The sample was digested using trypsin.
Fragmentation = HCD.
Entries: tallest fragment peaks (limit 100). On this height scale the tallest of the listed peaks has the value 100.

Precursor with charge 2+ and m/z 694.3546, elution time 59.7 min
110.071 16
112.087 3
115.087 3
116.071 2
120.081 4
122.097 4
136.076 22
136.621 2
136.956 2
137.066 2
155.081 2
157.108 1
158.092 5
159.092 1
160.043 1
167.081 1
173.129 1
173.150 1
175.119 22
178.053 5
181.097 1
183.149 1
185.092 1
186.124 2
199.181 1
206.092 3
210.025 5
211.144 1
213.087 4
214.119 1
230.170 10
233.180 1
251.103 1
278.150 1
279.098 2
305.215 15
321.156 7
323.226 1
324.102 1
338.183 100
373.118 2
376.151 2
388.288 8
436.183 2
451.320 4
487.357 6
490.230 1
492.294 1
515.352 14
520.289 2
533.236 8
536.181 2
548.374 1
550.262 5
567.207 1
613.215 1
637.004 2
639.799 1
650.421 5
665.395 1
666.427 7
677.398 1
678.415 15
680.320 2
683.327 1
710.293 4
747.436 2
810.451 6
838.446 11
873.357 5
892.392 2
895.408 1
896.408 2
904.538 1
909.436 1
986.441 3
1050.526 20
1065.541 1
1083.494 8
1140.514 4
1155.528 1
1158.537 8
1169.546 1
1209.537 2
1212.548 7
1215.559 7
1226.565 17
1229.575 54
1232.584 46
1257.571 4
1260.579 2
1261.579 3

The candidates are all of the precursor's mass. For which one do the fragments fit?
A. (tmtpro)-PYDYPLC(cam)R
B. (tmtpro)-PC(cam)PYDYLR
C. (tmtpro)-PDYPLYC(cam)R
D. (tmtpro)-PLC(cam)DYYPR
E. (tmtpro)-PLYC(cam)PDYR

(tmtpro)-PLYC(cam)PDYR, listed as E.

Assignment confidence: firm
Fragment ions: 112.087 [imm(R-NH3)] | 136.076 [imm(Y)] | 157.108 [y1-H2O] | 158.092 [y1-NH3] | 175.119 [y1] | 185.092 [internal PD-CO] | 213.087 [internal PD] | 251.103 [internal DY-CO] | 279.098 [internal DY] | 305.215 [whole tag] | 321.156 [y2-NH3] | 324.102 [internal YC(cam)] | 338.183 [y2] | 373.118 [internal C(cam)PD] | 376.151 [internal PDY] | 436.183 [y3-NH3] | 487.357 [a2] | 515.352 [b2] | 533.236 [y4-NH3] | 536.181 [internal YC(cam)PD] | 550.262 [y4] | 650.421 [a3] | 678.415 [b3] | 710.293 [y5] | 810.451 [a4] | 838.446 [b4] | 873.357 [y6] | 986.441 [y7] | 1050.526 [b6]